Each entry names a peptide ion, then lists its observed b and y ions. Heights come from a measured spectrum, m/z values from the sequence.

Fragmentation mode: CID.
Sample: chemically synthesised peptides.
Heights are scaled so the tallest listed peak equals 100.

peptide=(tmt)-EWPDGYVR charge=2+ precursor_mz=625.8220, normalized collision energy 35
359.213 15 b1
494.272 100 y4
545.292 17 b2
609.299 1 y5
706.352 13 y6
757.372 91 b4
814.393 6 b5
892.431 15 y7
977.457 12 b6
1076.525 9 b7

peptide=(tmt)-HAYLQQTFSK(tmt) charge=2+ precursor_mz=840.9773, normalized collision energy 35
367.229 61 b1
376.276 69 y1
438.266 65 b2
463.308 45 y2
485.769 6 b6++
536.293 3 b7++
540.816 3 y7++
601.330 80 b3
610.376 45 y3
622.348 10 y8++
653.343 11 b9++
711.424 72 y4
714.414 86 b4
967.541 56 y6
970.531 48 b6
1071.578 20 b7
1080.625 100 y7
1218.647 14 b8
1243.688 86 y8
1305.679 41 b9
1314.725 90 y9

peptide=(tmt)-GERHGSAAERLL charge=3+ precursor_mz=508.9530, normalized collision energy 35
245.186 5 y2
286.671 25 b3++
287.192 15 b1
355.201 10 b4++
383.712 5 b5++
401.287 35 y3
416.234 40 b2
462.746 25 b7++
477.262 100 y9++
498.265 50 b8++
530.330 30 y4
555.312 55 y10++
562.786 55 b9++
572.335 40 b3
601.367 20 y5
619.834 15 y11++
640.836 5 b10++
672.404 25 y6
697.379 10 b11++
759.436 25 y7
816.457 45 y8
953.516 20 y9

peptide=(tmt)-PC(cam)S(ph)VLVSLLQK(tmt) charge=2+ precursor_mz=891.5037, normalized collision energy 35
376.276 33 y1
458.805 1 y6++
487.254 24 b2
504.334 25 y2
515.347 6 y7++
617.418 30 y3
654.252 4 b3
728.396 3 y10++
730.502 26 y4
753.320 1 b4
817.534 100 y5
866.404 31 b5
916.603 49 y6
965.473 53 b6
1029.687 53 y7
1052.505 2 b7
1128.755 58 y8
1165.589 2 b8
1278.673 13 b9
1295.754 8 y9
1406.732 12 b10
1455.784 7 y10

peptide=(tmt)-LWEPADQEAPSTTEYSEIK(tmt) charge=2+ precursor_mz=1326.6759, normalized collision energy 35
376.276 4 y1
489.360 10 y2
529.334 17 b2
618.402 6 y3
658.376 65 b3
705.434 8 y4
755.429 3 b4
826.466 9 b5
868.498 17 y5
941.493 100 b6
997.540 10 y6
997.991 7 y16++
1069.552 12 b7
1098.588 10 y7
1155.552 2 y18++
1198.594 32 b8
1199.636 25 y8
1269.631 44 b9
1286.668 5 y9
1366.684 4 b10
1383.720 79 y10
1453.716 4 b11
1454.758 36 y11
1554.764 2 b12
1583.800 10 y12
1655.811 1 b13
1711.859 38 y13
1784.854 4 b14
1826.886 6 y14
1897.923 2 y15
1947.917 3 b15
1994.976 30 y16

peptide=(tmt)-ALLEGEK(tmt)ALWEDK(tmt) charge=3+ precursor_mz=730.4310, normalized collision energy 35
301.207 16 b1
376.276 86 y1
414.291 24 b2
491.303 26 y2
527.375 22 b3
600.374 39 b7++
620.345 31 y3
635.892 56 b8++
656.418 39 b4
674.405 37 y7++
692.434 68 b9++
713.440 11 b5
738.927 3 y8++
767.438 70 y9++
785.474 39 b10++
806.425 57 y4
831.959 18 y10++
842.482 25 b6
849.995 25 b11++
888.501 19 y11++
907.509 100 b12++
919.509 23 y5
945.043 44 y12++
990.546 16 y6
1199.740 3 b7
1270.777 3 b8
1347.804 1 y7
1383.861 4 b9
1533.868 1 y9
1569.940 1 b10

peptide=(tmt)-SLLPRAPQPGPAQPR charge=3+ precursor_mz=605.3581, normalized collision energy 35
272.172 6 y2
284.664 2 y5++
317.202 7 b1
361.701 7 y7++
398.766 39 b5++
400.230 5 y3
425.730 7 y8++
430.286 18 b2
434.284 10 b6++
471.267 2 y4
474.257 2 y9++
482.811 2 b7++
509.775 1 y10++
543.370 45 b3
546.840 46 b8++
568.320 9 y5
587.826 4 y11++
595.366 9 b9++
623.877 29 b10++
625.342 15 y6
636.352 23 y12++
640.423 1 b4
672.404 5 b11++
692.894 17 y13++
707.922 39 b12++
722.394 74 y7
749.436 30 y14++
771.951 100 b13++
796.524 2 b5
820.478 15 b14++
850.453 24 y8
947.506 26 y9
1018.543 11 y10
1092.673 5 b8

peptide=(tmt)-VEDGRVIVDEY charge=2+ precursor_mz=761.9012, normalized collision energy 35
329.239 3 b1
393.719 2 b5++
443.253 2 b6++
458.281 4 b2
499.795 6 b7++
549.329 3 b8++
573.308 40 b3
597.786 1 y10++
606.843 100 b9++
671.364 20 b10++
885.499 1 b6
950.494 31 y8
1065.521 3 y9
1194.564 3 y10

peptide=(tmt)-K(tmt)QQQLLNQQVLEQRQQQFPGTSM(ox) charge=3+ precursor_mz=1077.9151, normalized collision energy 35
508.207 14 y5
542.848 1 b5++
599.390 2 b6++
655.276 5 y6
656.411 2 b7++
720.440 3 b8++
784.470 8 b9++
834.004 6 b10++
890.546 6 b11++
955.067 5 b12++
971.604 1 b4
1019.096 3 b13++
1097.147 4 b14++
1161.176 3 b15++
1195.552 2 y10
1197.772 2 b6
1225.206 14 b16++
1289.235 36 b17++
1311.815 1 b7
1323.611 2 y11
1362.769 100 b18++
1439.873 3 b8
1452.654 2 y12
1490.330 4 b21++
1565.738 2 y13

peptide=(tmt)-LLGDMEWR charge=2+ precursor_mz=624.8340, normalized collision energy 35
343.254 18 b1
361.198 100 y2
456.338 11 b2
490.241 1 y3
513.360 7 b3
621.281 1 y4
628.387 12 b4
736.308 2 y5
759.427 9 b5
793.330 8 y6
888.470 87 b6
906.414 15 y7
1074.549 7 b7

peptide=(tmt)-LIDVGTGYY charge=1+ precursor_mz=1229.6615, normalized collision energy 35
343.254 2 b1
456.338 16 b2
571.365 100 b3
670.434 41 b4
727.455 23 b5
828.503 25 b6
885.524 40 b7
887.415 2 y8
1048.588 84 b8